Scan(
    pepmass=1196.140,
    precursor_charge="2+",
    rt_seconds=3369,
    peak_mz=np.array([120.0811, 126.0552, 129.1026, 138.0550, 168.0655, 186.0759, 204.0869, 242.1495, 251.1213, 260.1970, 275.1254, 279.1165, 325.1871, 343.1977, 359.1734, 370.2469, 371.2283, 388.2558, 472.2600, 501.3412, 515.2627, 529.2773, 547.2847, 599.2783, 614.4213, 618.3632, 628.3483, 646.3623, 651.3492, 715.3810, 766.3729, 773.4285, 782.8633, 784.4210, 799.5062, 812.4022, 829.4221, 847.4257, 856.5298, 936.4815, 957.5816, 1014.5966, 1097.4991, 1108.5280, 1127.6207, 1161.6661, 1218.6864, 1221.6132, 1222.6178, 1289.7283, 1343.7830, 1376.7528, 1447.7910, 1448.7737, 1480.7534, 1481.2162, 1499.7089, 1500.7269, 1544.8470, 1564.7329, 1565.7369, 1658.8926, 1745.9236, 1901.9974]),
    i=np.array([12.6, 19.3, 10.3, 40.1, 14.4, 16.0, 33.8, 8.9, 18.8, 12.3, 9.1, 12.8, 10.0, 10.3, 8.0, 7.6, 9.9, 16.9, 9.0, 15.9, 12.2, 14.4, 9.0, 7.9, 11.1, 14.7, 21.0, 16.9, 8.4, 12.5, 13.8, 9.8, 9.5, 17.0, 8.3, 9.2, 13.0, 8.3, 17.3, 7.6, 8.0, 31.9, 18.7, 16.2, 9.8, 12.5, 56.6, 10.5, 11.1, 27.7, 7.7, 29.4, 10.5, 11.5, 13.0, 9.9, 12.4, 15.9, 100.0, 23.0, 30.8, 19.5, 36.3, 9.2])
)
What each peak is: [(260.1970, "y2"), (388.2558, "y3"), (501.3412, "y4"), (614.4213, "y5"), (799.5062, "y7"), (856.5298, "y8"), (957.5816, "y9"), (1014.5966, "y10"), (1161.6661, "y11"), (1218.6864, "y12"), (1289.7283, "y13"), (1376.7528, "y14"), (1447.7910, "y15"), (1544.8470, "y16"), (1658.8926, "y17"), (1745.9236, "y18"), (1901.9974, "y20"), (242.1495, "b3"), (343.1977, "b4"), (547.2847, "b6"), (646.3623, "b7"), (847.4257, "b9"), (129.1026, "y1-H2O"), (370.2469, "y3-H2O"), (371.2283, "y3-NH3"), (325.1871, "b4-H2O"), (472.2600, "b5-H2O"), (529.2773, "b6-H2O"), (628.3483, "b7-H2O"), (715.3810, "b8-H2O"), (829.4221, "b9-H2O"), (618.3632, "a7"), (120.0811, "F immonium")]
Peptide matches:
1. AGLTFGVSNPASAGFGTGGQLLQLK, probability 0.99
Modified residues: none; Calculated monoisotopic mass: 2390.2594 Da; Bonds covered: 20 of 24; Protein's organism: Homo sapiens

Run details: The sample material stems from Homo sapiens. Fragmentation used: HCD.